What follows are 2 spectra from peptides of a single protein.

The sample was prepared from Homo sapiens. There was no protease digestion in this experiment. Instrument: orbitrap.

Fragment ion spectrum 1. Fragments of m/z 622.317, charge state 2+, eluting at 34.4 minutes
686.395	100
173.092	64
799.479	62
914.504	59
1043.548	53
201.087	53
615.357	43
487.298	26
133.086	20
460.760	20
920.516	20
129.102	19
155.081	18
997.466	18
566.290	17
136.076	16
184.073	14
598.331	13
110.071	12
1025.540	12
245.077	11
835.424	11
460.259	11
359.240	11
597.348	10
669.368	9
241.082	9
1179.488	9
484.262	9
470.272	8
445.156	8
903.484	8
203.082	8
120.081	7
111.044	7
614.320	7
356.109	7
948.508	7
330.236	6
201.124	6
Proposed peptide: AEEDLAQQRAL [near certain]
Ions assigned: a(2)+ (173.092); b(2)+ (201.087); int(ED) (245.077); y(3)+ (359.240); b(4)+ (445.156); y(4)-NH3+ (470.272); int(AQQR) (484.262); y(4)+ (487.298); y(5)-NH3+ (598.331); y(5)+ (615.357); y(6)-NH3+ (669.368); y(6)+ (686.395); y(7)+ (799.479); y(8)+ (914.504); y(9)-H2O+ (1025.540); y(9)+ (1043.548)

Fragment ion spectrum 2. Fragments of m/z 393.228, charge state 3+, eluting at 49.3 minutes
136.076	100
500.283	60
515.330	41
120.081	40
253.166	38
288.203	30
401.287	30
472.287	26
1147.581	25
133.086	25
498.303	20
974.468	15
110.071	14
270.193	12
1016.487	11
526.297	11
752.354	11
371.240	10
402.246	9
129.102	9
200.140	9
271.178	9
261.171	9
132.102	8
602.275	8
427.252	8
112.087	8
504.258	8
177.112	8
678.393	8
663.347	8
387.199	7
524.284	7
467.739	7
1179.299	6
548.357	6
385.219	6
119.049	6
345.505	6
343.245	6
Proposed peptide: IRTEYNLRL [near certain]
Ions assigned: immonium R-NH3 (112.087); y(1)+ (132.102); immonium Y (136.076); b(2)-NH3+ (253.166); b(2)+ (270.193); y(2)-NH3+ (271.178); y(2)+ (288.203); a(3)+ (343.245); b(3)+ (371.240); int(RTE) (387.199); y(3)+ (401.287); a(4)+ (472.287); y(4)-NH3+ (498.303); b(4)+ (500.283); y(4)+ (515.330); y(8)-NH3++ (524.284); b(5)+ (663.347); y(5)+ (678.393)

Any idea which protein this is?
Plectin (PLEC, Q15149).